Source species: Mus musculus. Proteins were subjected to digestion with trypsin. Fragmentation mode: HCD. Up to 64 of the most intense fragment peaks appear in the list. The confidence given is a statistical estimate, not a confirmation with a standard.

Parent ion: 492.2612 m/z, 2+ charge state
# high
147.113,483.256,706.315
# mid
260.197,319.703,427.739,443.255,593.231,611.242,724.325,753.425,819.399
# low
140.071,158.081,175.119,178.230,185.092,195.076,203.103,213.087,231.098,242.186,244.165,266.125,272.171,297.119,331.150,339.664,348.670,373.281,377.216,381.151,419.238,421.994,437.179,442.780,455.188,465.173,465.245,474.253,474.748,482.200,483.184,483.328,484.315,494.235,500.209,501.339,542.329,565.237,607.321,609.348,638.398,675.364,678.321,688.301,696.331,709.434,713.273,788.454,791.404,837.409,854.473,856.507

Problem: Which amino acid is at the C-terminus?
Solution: Lysine, written K.

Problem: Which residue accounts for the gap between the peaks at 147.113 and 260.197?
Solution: Gap of 113.084 observed, consistent with residue mass 113.084 for leucine or isoleucine (L/I).

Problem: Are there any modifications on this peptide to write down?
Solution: None.

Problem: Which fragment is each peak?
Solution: y1 = 147.113 | a2 = 203.103 | b2-H2O = 213.087 | b2 = 231.098 | y2-H2O = 242.186 | y2 = 260.197 | internal HQ = 266.125 | b5-H2O++ = 297.119 | y5++ = 319.703 | y3 = 373.281 | y6++ = 377.216 | internal DHQ = 381.151 | y7++ = 427.739 | a4 = 455.188 | b4-H2O = 465.173 | internal TDHQ = 482.200 | b4 = 483.184 | precursor-H2O++ = 483.256 | y4-H2O = 483.328 | y4-NH3 = 484.315 | internal DHQI = 494.235 | y4 = 501.339 | b5-H2O = 593.231 | b5 = 611.242 | y5 = 638.398 | a6 = 696.331 | b6-H2O = 706.315 | b6 = 724.325 | y6 = 753.425 | b7-H2O = 819.399 | b7 = 837.409 | y7 = 854.473

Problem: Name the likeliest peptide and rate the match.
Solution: ETDHQILK 0.99

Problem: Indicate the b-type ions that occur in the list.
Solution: b2, b4, b5, b6 and b7.

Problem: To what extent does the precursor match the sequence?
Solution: Calculated m/z 492.2615 implies an error of -0.5 ppm.

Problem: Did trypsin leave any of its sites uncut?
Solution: None.

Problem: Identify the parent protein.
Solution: Kinesin-like protein KIF20B (Kif20b, Q80WE4), residues 1758 to 1765.